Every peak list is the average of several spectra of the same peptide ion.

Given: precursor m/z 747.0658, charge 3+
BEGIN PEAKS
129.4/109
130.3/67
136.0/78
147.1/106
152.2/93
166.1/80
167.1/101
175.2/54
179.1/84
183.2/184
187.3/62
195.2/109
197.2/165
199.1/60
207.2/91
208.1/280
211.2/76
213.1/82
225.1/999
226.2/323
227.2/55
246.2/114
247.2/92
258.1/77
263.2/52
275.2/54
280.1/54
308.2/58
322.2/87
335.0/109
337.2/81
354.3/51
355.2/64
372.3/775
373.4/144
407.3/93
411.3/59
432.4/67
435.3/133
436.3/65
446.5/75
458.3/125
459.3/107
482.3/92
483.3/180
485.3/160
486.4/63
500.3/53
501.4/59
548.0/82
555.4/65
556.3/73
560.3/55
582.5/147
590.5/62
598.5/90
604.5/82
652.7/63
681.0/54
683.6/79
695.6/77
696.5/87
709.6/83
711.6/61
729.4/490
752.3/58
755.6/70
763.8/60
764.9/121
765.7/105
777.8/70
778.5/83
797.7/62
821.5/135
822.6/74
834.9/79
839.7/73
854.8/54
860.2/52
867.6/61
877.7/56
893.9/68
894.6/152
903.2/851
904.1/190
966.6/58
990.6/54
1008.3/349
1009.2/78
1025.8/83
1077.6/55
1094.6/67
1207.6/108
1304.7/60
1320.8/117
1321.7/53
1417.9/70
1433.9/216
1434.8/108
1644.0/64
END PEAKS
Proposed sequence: SHPIPNTNESHSVQIILPQK (99%)
Modifications: none
Calculated monoisotopic mass: 2238.1757 Da
Cleavages seen: 15 of 19
Order not fixed by the main ion series: S1-H2, T7-E9, S12-V13
Explained peaks:
- 225.1: b(2)
- 903.2: y(16) 2+
- 372.3: y(3)
- 729.4: b(7)-H2O
- 1008.3: y(18) 2+
- 197.2: a(2)
- 485.3: y(4)
- 373.4: y(3) isotope
- 821.5: b(15) 2+ or y(7)-H2O
- 435.3: b(4)
- 764.9: b(14) 2+
- 147.1: y(1)
- 407.3: a(4)
- 207.2: b(2)-H2O
- 598.5: y(5)
- 322.2: b(3)
- 1025.8: y(9)
- 839.7: y(7)
- 355.2: y(3)-NH3
- 486.4: y(4) isotope
- 797.7: y(14) 2+
- 711.6: y(6)
- 1077.6: b(10)
- 275.2: y(2)
- 854.8: y(15) 2+
- 990.6: b(9)
- 354.3: y(3)-H2O

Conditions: Sample origin: Zea mays. The peptide ions were fragmented by HCD. Fragment tolerance: 0.5 m/z.